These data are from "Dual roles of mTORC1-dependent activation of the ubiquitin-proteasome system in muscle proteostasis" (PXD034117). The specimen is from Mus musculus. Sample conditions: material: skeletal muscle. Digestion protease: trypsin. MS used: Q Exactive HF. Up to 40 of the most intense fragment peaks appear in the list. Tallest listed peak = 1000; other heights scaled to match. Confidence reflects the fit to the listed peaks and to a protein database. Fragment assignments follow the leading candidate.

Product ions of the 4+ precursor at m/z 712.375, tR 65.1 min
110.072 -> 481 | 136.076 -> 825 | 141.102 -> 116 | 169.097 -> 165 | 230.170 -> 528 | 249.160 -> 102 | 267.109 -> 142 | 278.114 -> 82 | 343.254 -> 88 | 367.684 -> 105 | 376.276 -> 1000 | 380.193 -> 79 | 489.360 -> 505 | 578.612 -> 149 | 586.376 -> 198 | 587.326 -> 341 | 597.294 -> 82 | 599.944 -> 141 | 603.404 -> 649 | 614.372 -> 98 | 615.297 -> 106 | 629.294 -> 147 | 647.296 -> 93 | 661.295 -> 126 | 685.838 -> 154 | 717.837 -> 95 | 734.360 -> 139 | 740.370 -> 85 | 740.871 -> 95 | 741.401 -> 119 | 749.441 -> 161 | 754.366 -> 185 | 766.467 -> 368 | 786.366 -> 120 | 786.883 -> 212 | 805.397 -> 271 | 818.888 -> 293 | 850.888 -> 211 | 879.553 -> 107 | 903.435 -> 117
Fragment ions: y1 +K(+229.16) at 376.276, y2 +L at 489.360, y3 +N at 603.404, y4 +Y at 766.467, y5 +L at 879.553, b1 +(+229.16)-I at 343.254, b3 +ED at 587.326, b4 +M(+15.99) at 734.360, b5 +A at 805.397, b9^2+ at 661.295, b10^2+ +L at 717.837, b11^2+ +H at 786.366, b12^2+ +E at 850.888, b13^3+ +P at 599.944, y3-NH3 at 586.376, y4-NH3 at 749.441, b5-CH4SO at 741.401, internal-PA-CO at 141.102, internal-PA at 169.097, internal-HE at 267.109, internal-YN at 278.114, internal-LHE at 380.193, immonium H at 110.072, immonium Y at 136.076, cleaved tag at 230.170
Top candidate: (+229.16)-IEDM(+15.99)AMM(+15.99)THLHEPAVLYNLK(+229.16)
Est. probability: 50%
Other possibilities: (+229.16)-IEDM(+15.99)AM(+15.99)MTHLHEPAVLYNLK(+229.16) 45%
Neutral mass: 2845.471 Da